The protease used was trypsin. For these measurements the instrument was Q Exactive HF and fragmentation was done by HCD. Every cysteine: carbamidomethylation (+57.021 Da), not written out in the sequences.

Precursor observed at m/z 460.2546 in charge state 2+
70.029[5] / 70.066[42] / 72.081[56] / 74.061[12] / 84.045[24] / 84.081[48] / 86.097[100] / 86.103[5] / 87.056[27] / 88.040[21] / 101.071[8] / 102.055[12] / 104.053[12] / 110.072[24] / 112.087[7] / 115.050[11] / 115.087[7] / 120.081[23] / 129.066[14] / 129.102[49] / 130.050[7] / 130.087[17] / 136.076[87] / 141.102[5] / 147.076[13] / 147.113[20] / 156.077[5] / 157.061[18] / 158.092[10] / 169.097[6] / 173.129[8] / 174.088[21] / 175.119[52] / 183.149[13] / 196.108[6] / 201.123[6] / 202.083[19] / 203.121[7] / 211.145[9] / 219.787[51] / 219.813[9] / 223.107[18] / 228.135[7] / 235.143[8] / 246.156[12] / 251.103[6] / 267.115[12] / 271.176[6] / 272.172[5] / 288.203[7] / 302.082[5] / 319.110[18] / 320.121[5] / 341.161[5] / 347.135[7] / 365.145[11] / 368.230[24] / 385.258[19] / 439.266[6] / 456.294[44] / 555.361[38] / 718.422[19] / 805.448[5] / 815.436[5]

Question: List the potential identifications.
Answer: {"NSYVAPIR": "very high"}

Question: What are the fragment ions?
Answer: imm. L/I at 86.097, imm. Y at 136.076, imm. V at 72.081, y1 at 175.119, y4 at 456.294, imm. P at 70.066, y5 at 555.361, a1 at 87.056, y3-NH3 at 368.230, a2 at 174.088, b2 at 202.083, y6 at 718.422, y3 at 385.258, internal SY-CO at 223.107, internal PI-CO at 183.149, b3 at 365.145, y1-NH3 at 158.092, internal PI at 211.145, y2 at 288.203, imm. R-NH3 at 112.087, b3-H2O at 347.135, internal SY at 251.103, y4-NH3 at 439.266, y2-NH3 at 271.176, internal AP at 169.097, y7 at 805.448, internal AP-CO at 141.102

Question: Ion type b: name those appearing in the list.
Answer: b2 and b3.

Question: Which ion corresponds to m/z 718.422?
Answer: For m/z 718.422, the assignment is y6: the last 6 residues (YVAPIR), charge 1+.

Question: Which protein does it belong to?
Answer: Ubiquitin carboxyl-terminal hydrolase, putative (PF3D7_0726500, Q8IBJ1), residues 3060 to 3067.

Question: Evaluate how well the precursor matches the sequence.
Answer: A theoretical m/z of 460.2534 puts the error at +2.5 ppm.